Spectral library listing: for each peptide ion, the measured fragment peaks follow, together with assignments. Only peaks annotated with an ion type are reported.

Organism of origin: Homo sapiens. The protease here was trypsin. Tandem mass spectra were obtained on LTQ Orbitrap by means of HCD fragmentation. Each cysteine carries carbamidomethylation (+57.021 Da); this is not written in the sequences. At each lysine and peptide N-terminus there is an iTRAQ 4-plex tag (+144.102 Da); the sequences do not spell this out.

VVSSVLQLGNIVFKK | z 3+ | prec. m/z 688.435
120.081[17] (F immonium)
216.187[11] (a(1))
242.150[9] (internal LQ)
244.181[23] (b(1))
291.217[61] (y(1))
343.249[26] (b(2))
355.747[17] (y(3)++)
405.282[32] (y(4)++)
412.270[33] (b(3)-H2O)
430.281[28] (b(3))
461.823[16] (y(5)++)
499.303[48] (b(4)-H2O)
517.312[11] (b(4))
519.347[12] (internal VFK)
547.357[13] (y(7)++)
563.418[46] (y(2))
598.371[100] (b(5)-H2O)
603.898[13] (y(8)++)
616.381[20] (b(5))
659.416[12] (y(9)-NH3++)
682.768[17] (prec-NH3+++)
683.099[27] (prec-NH3+++ M+1)
710.486[62] (y(3))
724.466[8] (y(10)++)
724.971[14] (y(10)++ M+1)
725.472[15] (y(10)++ M+2)
729.466[34] (b(6))
809.556[40] (y(4))
857.522[11] (b(7))
ID confidence: 99%

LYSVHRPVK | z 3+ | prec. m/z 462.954
110.071[71] (H immonium)
136.076[36] (Y immonium)
145.109[34] (whole tag)
291.215[65] (y(1))
390.285[12] (y(2))
450.761[11] (b(6)++)
483.801[29] (y(7)++)
487.336[59] (y(3))
490.278[13] (b(3)-H2O)
508.288[100] (b(3))
565.334[45] (y(8)++)
607.356[35] (b(4))
ID confidence: 99%

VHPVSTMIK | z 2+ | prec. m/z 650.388
110.071[45] (H immonium)
145.109[42] (whole tag)
291.215[100] (y(1))
381.237[9] (b(2))
404.299[50] (y(2))
519.798[37] (y(8)-H2O++)
535.340[14] (y(3))
636.389[12] (y(4))
723.418[30] (y(5))
822.489[10] (y(6))
919.543[27] (y(7))
ID confidence: 99%